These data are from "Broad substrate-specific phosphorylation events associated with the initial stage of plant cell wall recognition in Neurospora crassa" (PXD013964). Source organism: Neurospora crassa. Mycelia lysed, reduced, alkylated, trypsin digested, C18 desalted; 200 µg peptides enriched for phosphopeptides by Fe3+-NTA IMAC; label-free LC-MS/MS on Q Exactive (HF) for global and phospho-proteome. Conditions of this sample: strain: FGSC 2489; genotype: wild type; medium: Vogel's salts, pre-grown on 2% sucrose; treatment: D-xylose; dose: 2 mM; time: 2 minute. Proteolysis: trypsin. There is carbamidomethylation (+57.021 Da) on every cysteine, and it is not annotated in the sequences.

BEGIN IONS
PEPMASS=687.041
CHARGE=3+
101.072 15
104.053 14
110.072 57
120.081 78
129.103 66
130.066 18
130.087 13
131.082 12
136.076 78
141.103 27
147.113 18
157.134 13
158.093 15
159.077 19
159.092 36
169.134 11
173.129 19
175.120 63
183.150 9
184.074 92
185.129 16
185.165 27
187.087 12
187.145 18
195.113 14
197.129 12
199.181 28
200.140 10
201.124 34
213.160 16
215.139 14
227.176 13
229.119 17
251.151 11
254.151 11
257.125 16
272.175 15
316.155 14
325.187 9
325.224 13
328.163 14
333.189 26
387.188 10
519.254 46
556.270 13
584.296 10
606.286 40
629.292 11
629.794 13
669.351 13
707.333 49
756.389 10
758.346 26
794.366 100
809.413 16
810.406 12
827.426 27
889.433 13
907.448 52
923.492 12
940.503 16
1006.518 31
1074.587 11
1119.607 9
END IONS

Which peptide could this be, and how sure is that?
ASLDLNAAAILVLSTSGESAR 99%

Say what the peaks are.
131.082 is a(2) | 158.093 is y(1)-NH3 | 159.077 is b(2) | 175.120 is y(1) | 254.151 is b(3)-H2O | 257.125 is internal NAA | 328.163 is internal NAAA | 333.189 is y(3) | 387.188 is b(4) | 519.254 is y(5) | 606.286 is y(6) | 707.333 is y(7) | 756.389 is b(8) | 794.366 is y(8) | 809.413 is b(9)-H2O | 810.406 is b(9)-NH3 | 827.426 is b(9) | 889.433 is y(9)-H2O | 907.448 is y(9) | 923.492 is b(10)-NH3 | 940.503 is b(10) | 1006.518 is y(10) | 1119.607 is y(11)

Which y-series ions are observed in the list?
y1, y3, y5, y6, y7, y8, y9, y10 and y11.